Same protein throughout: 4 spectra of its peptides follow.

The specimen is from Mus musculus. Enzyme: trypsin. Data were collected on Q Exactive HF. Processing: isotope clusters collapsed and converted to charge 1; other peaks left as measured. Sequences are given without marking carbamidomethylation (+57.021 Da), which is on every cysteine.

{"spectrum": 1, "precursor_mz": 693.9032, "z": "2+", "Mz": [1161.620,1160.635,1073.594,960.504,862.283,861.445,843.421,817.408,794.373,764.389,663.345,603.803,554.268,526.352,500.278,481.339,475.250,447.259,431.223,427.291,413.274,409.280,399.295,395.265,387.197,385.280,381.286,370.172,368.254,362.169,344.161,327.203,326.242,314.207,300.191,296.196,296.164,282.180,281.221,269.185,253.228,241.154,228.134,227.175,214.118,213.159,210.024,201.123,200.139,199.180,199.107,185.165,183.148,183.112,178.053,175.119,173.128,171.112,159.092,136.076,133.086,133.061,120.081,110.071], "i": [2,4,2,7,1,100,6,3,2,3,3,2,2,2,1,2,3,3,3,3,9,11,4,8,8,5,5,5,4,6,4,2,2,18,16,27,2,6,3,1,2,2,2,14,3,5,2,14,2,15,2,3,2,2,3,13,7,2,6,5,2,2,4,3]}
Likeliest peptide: LLSLVPTYIPDR
Certainty: firm
Fragment annotation:
- 175.119: y(1)
- 387.197: y(3)
- 500.278: y(4)
- 663.345: y(5)
- 764.389: y(6)
- 861.445: y(7)
- 431.223: y(7)^2+
- 960.504: y(8)
- 1073.594: y(9)
- 1160.635: y(10)
- 227.175: b(2)
- 314.207: b(3)
- 427.291: b(4)
- 526.352: b(5)
- 370.172: y(3)-NH3
- 843.421: y(7)-H2O
- 296.196: b(3)-H2O
- 409.280: b(4)-H2O
- 199.180: a(2)
- 399.295: a(4)
- 171.112: int PT-CO
- 173.128: int LS-CO
- 183.112: int LS-H2O
- 185.165: int LV-CO
- 199.107: int PT
- 201.123: int LS
- 213.159: int LV
- 282.180: int SLV-H2O
- 300.191: int SLV
- 344.161: int PTY-H2O
- 362.169: int PTY
- 413.274: int LSLV
- 475.250: int PTYI
- 136.076: immonium Y

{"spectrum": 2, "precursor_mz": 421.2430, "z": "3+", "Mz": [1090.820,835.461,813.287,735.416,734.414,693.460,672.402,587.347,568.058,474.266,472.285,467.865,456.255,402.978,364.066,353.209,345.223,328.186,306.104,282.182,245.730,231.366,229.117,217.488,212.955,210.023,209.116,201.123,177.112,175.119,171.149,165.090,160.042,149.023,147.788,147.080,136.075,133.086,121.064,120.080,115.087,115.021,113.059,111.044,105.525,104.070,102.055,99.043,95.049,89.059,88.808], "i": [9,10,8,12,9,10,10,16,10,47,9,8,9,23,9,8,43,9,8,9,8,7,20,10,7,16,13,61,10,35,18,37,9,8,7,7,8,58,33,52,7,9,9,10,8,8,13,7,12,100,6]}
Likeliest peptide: DLVVTFLEGLR
Certainty: firm
Fragment annotation:
- 175.119: y(1)
- 345.223: y(3)
- 474.266: y(4)
- 587.347: y(5)
- 734.414: y(6)
- 835.461: y(7)
- 229.117: b(2)
- 328.186: b(3)
- 456.255: y(4)-H2O
- 201.123: a(2)
- 102.055: immonium E
- 120.080: immonium F

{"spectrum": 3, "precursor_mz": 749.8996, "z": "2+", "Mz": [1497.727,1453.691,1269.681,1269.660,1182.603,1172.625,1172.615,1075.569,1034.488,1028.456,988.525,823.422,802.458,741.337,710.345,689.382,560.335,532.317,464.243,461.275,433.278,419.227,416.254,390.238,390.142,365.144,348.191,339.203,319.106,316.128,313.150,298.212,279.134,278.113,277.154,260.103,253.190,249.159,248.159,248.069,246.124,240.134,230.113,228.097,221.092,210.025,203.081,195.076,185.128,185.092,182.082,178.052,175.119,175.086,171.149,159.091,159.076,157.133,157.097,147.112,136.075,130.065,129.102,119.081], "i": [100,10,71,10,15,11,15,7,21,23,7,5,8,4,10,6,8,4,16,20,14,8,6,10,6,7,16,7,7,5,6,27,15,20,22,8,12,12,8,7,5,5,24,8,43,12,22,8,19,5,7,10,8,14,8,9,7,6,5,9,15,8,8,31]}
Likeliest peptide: TQPPSWLELQATK
Certainty: firm
Fragment annotation:
- 147.112: y(1)
- 248.159: y(2)
- 560.335: y(5)
- 689.382: y(6)
- 802.458: y(7)
- 1075.569: y(9)
- 1172.625: y(10)
- 1269.681: y(11)
- 230.113: b(2)
- 129.102: y(1)-H2O
- 159.091: immonium W

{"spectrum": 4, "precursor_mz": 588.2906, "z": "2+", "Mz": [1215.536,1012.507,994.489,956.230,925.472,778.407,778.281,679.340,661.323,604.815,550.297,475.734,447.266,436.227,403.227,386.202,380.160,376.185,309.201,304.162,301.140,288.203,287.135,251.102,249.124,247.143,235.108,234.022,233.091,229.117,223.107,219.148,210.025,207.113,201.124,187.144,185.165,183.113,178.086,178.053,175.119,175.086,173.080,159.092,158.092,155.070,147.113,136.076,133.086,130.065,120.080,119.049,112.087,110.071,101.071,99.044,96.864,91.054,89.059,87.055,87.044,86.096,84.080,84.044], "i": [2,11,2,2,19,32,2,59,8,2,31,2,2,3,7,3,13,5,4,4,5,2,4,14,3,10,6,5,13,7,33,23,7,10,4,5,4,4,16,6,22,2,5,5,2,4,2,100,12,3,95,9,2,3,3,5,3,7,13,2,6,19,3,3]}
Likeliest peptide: YSFVEFVER
Certainty: firm
Fragment annotation:
- 175.119: y(1)
- 304.162: y(2)
- 403.227: y(3)
- 550.297: y(4)
- 679.340: y(5)
- 778.407: y(6)
- 925.472: y(7)
- 1012.507: y(8)
- 251.102: b(2)
- 158.092: y(1)-NH3
- 287.135: y(2)-NH3
- 386.202: y(3)-NH3
- 661.323: y(5)-H2O
- 994.489: y(8)-H2O
- 233.091: b(2)-H2O
- 380.160: b(3)-H2O
- 223.107: a(2)
- 201.124: int VE-CO
- 207.113: int SF-CO
- 219.148: int FV-CO
- 229.117: int VE
- 235.108: int SF
- 247.143: int FV
- 376.185: int FVE
- 84.044: immonium E-H2O
- 112.087: immonium R-NH3
- 120.080: immonium F
- 136.076: immonium Y

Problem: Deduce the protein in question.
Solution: Unconventional myosin-VIIa (Myo7a, P97479).